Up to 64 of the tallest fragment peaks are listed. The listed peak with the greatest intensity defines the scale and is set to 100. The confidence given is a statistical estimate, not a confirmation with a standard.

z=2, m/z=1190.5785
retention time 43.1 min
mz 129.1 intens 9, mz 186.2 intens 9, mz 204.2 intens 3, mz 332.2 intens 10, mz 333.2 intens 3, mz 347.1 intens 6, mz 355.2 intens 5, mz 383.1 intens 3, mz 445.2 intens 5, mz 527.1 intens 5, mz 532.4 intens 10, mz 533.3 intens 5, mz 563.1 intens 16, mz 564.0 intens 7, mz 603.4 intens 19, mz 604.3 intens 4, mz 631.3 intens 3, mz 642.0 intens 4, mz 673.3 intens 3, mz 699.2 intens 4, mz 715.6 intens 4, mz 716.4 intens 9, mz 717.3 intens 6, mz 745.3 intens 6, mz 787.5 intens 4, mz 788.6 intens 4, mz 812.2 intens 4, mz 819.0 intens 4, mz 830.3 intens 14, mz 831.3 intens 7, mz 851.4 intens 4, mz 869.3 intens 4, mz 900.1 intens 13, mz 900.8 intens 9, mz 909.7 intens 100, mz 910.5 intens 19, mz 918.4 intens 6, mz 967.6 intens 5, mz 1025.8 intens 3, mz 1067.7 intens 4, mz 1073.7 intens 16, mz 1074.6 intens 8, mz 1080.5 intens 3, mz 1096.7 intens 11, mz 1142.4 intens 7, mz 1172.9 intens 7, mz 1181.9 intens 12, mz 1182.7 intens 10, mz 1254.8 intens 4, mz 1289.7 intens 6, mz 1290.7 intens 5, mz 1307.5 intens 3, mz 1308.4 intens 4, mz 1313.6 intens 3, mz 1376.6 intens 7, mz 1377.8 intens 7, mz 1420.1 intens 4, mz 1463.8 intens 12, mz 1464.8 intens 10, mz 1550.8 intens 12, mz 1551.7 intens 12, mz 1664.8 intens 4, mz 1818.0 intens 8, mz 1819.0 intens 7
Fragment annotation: y1-H2O (129.1), y3 (332.2), y4 (445.2), y5 (532.4), b6 (563.1), b6 iso1 (564.0), y6 (603.4), y6 iso1 (604.3), b8-H2O (699.2), y7 (716.4), b8 (717.3), y8 (787.5), b9-H2O (812.2), b9 (830.3), b9 iso1 (831.3), y19²⁺ (909.7), y11 (1073.7), y11 iso1 (1074.6), y23²⁺ (1096.7), precursor-H2O²⁺ (1181.9), y13 (1289.7), y13 iso1 (1290.7), b14 (1307.5), y15 (1463.8), y15 iso1 (1464.8), y16 (1550.8), y16 iso1 (1551.7), b18 (1664.8), y19 (1818.0), y19 iso1 (1819.0)
First choice: TSGSDDPGLSSSTDSAQALASLGKK (confidence 99%)
Chemical formula: C96H162N28O42
Monoisotopic mass: 2379.1401 Da
Backbone bonds with an ion: 13 of 24
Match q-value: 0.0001
Order taken from the database: T1-S2, G3-D6, P7-G8, T13-D14, S15-Q17, G23-K25

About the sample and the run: The specimen is from Mus musculus. The sample: strain: Swiss; material: brain synaptic membrane fraction; time: postnatal day 15; extract: co-immunoprecipitation, on-bead tryptic digest. Protease used: trypsin. Instrument: Orbitrap Fusion (fragmentation by HCD). Fragment m/z values are accurate only to about 0.5.